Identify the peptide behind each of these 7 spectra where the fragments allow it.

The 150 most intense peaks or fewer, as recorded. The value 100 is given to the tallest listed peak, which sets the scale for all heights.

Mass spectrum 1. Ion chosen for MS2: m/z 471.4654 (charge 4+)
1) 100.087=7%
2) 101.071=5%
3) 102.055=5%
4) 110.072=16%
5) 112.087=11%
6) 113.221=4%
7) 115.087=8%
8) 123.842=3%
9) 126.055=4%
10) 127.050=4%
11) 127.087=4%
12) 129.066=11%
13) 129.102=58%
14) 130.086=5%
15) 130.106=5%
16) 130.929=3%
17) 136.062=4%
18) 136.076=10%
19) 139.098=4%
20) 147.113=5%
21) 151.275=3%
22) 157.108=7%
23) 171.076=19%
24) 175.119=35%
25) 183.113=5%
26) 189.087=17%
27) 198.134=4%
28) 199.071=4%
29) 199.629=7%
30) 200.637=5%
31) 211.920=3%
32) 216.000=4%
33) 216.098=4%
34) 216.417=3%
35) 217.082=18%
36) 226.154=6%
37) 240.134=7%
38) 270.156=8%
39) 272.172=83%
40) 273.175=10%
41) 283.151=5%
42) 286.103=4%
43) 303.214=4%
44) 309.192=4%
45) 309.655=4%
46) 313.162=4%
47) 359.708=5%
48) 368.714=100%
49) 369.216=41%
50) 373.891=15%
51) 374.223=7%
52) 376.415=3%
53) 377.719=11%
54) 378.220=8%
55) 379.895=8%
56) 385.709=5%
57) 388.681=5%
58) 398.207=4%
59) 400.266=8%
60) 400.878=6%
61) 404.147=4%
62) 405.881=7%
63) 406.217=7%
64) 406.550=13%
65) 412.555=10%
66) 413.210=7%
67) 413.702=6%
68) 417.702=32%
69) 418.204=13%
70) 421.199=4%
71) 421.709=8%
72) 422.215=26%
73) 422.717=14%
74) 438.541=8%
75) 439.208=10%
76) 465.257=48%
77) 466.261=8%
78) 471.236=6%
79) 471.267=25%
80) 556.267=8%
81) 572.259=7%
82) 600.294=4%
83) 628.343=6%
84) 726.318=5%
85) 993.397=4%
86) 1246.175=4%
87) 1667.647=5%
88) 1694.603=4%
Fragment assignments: none
Possible sequences: unidentified

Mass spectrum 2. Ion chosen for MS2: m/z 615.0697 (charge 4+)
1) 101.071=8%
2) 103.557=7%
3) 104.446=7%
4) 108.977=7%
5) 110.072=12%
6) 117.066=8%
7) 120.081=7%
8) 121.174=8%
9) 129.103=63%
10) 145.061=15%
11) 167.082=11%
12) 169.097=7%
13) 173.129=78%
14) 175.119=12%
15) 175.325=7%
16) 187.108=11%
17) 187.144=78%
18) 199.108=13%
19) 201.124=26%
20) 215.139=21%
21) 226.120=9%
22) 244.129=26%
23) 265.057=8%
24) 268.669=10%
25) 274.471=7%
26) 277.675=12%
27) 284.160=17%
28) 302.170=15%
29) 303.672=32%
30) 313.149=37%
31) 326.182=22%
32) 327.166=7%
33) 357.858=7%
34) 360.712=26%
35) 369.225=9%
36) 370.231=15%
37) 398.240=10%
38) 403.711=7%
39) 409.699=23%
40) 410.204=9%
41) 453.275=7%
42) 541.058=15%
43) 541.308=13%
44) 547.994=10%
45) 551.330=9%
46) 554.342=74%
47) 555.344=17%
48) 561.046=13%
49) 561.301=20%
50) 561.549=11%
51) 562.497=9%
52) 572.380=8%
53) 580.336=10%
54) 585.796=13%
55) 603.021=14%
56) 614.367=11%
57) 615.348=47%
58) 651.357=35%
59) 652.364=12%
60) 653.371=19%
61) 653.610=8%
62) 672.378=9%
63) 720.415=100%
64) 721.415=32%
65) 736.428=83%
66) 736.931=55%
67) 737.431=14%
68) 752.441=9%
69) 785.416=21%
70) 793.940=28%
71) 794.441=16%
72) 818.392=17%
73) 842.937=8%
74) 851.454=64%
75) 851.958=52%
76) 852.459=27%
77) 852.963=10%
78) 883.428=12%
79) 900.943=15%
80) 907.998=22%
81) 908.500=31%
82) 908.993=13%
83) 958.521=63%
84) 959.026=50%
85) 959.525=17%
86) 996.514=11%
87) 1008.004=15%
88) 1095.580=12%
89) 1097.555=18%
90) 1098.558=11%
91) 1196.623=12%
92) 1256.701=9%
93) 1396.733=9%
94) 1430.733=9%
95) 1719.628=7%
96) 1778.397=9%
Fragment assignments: none
Possible sequences: no peptide assigned

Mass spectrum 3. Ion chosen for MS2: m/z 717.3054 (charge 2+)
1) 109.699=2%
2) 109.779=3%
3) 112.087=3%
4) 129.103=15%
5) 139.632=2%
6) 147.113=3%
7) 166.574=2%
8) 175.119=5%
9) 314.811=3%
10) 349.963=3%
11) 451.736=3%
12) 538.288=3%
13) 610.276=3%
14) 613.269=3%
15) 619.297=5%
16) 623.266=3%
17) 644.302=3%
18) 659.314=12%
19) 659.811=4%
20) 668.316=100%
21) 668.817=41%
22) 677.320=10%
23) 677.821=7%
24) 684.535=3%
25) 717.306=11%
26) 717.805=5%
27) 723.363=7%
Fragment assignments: none
Possible sequences: unknown

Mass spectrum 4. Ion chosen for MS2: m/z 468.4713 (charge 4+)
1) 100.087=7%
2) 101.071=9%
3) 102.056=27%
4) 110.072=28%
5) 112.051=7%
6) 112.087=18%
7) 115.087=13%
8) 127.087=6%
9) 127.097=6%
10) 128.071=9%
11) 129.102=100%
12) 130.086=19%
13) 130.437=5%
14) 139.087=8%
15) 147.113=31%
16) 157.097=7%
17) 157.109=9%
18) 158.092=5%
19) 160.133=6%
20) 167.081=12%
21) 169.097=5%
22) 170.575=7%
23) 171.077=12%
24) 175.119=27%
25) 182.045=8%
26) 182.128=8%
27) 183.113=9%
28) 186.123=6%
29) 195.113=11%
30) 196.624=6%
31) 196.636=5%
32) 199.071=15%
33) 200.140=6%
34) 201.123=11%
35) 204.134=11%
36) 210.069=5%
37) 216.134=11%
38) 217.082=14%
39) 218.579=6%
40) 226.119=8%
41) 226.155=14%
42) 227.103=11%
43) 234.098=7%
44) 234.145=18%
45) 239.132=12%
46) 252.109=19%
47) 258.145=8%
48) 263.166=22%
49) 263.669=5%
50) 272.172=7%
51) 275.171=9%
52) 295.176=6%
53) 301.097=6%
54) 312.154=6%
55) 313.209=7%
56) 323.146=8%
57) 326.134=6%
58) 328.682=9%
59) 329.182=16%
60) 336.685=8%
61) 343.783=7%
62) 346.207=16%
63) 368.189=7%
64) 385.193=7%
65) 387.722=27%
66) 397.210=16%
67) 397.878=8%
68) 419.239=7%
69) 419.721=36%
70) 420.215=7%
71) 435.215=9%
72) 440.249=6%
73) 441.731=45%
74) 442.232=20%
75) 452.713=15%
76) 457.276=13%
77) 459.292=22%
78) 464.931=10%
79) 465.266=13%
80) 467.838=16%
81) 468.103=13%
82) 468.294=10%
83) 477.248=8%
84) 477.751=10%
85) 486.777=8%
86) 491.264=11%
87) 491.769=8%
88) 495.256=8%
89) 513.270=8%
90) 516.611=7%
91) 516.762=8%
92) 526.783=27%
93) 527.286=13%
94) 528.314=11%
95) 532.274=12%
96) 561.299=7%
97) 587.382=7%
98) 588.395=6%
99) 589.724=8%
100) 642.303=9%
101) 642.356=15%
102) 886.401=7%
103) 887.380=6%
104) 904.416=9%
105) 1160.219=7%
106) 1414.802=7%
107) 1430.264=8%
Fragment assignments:
147.113  y1 +K
234.145  y2 +S
459.292  y4 +PK
129.102  b2++ +KK
457.276  b4 +AE
130.086  y1-NH3
216.134  y2-H2O
528.314  y5-H3PO4
642.356  y6-H3PO4
904.416  y8-H3PO4
452.713  y8-H3PO4++
440.249  b4-NH3
329.182  int KAE
102.056  E immonium
Possible sequences: {"KKAEPSEVDM(+15.99)NS(+79.97)PKSK": "99%"}
Modifications: oxidation on M10 and phosphorylation on S12
Theoretical neutral mass: 1869.8543 Da
Error: +0.9 ppm
Stretches of unproven order: A3-E4, P5-S12, P13-K14

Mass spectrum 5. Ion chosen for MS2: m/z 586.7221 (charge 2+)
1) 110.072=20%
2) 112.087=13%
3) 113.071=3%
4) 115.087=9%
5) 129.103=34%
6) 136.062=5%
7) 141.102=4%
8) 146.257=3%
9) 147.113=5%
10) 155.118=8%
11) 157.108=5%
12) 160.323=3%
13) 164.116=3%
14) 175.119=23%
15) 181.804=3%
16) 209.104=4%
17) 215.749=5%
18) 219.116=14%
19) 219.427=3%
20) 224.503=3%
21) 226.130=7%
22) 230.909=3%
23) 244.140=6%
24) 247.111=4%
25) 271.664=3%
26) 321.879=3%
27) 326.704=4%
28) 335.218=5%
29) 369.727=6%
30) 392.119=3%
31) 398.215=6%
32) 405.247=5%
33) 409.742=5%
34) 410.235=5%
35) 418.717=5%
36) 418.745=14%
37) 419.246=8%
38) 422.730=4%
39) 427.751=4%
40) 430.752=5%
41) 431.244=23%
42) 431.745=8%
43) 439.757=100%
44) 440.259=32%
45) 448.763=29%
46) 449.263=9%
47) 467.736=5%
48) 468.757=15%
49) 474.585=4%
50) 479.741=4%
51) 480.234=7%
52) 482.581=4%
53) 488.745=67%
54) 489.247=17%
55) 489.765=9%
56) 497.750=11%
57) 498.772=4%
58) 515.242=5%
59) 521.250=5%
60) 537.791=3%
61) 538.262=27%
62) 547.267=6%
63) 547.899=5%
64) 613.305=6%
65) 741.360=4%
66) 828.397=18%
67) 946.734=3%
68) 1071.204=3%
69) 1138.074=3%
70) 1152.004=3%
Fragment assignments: none
Possible sequences: unidentified

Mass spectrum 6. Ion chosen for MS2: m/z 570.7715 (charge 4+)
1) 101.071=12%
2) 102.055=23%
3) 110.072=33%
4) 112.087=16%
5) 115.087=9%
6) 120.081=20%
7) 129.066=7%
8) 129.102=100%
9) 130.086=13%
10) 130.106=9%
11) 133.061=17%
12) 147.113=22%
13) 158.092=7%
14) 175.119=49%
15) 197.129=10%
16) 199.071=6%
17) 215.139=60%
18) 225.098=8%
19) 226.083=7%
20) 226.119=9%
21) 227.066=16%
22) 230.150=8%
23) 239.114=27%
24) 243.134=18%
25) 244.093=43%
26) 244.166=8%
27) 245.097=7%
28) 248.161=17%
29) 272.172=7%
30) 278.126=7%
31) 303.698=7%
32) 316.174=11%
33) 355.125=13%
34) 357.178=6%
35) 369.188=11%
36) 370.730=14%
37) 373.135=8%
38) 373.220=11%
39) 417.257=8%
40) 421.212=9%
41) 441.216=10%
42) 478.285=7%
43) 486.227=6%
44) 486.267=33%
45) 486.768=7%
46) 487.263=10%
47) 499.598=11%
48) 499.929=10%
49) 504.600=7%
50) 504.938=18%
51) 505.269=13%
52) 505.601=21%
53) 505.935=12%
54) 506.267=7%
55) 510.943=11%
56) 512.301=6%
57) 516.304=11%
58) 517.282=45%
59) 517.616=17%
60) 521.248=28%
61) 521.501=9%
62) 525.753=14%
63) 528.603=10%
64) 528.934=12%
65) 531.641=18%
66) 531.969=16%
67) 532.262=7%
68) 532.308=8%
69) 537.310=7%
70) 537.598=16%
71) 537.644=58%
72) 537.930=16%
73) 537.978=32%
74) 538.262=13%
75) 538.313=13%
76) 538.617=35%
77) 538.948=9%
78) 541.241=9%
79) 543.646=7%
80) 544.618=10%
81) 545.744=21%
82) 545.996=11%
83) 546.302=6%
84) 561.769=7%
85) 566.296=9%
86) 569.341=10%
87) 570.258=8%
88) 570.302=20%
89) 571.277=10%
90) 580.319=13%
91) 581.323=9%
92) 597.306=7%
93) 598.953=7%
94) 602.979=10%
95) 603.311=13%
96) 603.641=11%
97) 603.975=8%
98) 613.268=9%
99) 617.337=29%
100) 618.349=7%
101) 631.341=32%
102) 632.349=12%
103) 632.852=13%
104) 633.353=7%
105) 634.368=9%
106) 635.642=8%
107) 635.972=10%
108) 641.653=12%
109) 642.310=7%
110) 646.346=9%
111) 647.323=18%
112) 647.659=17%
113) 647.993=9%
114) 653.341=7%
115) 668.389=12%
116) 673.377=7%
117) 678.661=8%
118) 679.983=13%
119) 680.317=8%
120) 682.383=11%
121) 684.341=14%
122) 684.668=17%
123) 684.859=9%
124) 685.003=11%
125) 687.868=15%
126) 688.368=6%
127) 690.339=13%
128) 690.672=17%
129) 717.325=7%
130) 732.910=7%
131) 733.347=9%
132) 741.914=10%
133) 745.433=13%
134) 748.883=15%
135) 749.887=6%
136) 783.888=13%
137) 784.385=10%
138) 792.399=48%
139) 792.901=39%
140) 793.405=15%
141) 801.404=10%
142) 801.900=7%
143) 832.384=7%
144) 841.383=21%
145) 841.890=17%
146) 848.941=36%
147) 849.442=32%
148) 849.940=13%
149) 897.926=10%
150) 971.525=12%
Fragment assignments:
175.119  y1 +R
417.257  y3 +NK
546.302  y4 +E
617.337  y5 +A
745.433  y6 +K
373.220  y6++
971.525  y8 +PE
486.267  y8++
733.347  y12++
841.383  y14++ +SE
897.926  y15++ +L
598.953  y15+++
679.983  y17+++ +DQ
243.134  b2 +LE
158.092  y1-NH3
748.883  y13-H3PO4++
792.399  y14-H3PO4++
848.941  y15-H3PO4++
215.139  a2
355.125  int EDQ-H2O
357.178  int DQL
373.135  int EDQ
486.227  int EDQL
101.071  Q immonium
102.055  E immonium
112.087  R-NH3 immonium
486.768  y8++ isotope
618.349  y5 isotope
680.317  y17+++ isotope
792.901  y14-H3PO4++ isotope
793.405  y14-H3PO4++ 2nd isotope
841.890  y14++ isotope
849.442  y15-H3PO4++ isotope
849.940  y15-H3PO4++ 2nd isotope
Possible sequences: {"LEDQLSEGRNS(+79.97)PEKAENKR": "99%"}
Modifications: phosphorylation on S11
Theoretical neutral mass: 2279.0543 Da
Error: +1.1 ppm
Stretches of unproven order: L1-E2, D3-Q4, S6-E7, G8-S11, P12-E13, N17-K18

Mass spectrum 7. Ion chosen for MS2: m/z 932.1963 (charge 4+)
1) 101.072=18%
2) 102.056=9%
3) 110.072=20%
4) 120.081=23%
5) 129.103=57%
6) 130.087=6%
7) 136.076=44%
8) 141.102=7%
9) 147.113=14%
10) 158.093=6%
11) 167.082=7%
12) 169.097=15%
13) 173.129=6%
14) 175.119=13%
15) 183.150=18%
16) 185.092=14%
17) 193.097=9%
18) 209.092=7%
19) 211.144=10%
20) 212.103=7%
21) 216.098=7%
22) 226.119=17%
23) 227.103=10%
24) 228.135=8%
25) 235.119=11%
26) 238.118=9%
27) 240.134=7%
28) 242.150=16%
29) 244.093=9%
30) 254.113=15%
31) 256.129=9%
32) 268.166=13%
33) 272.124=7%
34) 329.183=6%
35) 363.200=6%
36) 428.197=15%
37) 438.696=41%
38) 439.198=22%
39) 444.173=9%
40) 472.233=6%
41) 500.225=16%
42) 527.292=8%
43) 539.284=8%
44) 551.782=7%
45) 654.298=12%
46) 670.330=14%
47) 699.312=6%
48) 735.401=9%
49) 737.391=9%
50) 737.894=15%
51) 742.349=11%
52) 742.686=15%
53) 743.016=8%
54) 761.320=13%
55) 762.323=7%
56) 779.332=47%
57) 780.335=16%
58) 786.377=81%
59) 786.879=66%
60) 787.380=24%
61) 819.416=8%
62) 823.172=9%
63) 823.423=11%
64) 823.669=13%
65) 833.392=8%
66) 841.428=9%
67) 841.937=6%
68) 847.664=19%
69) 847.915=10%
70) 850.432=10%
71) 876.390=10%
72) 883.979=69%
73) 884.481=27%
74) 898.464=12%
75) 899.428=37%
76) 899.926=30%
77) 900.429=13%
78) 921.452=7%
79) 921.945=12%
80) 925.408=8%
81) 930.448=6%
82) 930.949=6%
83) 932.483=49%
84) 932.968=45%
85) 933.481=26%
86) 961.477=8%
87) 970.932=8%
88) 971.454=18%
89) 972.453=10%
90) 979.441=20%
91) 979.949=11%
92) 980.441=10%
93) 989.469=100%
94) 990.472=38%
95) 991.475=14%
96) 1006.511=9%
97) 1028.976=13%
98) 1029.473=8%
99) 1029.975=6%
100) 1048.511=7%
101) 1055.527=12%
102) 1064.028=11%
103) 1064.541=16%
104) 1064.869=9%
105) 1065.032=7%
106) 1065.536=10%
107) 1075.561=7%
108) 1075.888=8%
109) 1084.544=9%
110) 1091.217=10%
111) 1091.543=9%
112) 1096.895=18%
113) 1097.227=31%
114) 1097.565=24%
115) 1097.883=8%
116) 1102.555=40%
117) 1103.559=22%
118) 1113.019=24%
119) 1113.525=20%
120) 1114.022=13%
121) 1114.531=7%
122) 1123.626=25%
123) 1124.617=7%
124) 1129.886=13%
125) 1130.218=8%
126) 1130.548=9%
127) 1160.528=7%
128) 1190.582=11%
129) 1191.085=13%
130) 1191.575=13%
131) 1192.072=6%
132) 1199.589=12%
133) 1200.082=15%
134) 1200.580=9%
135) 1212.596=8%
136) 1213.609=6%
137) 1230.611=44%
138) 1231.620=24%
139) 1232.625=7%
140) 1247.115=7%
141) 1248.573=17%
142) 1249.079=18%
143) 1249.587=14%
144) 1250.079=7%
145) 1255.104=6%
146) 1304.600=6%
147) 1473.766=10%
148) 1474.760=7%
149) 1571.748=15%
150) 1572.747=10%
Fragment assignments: none
Possible sequences: unknown

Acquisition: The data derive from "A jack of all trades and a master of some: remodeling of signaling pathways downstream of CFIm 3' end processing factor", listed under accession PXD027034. Taxon: Homo sapiens. Instrument used: Q Exactive HF.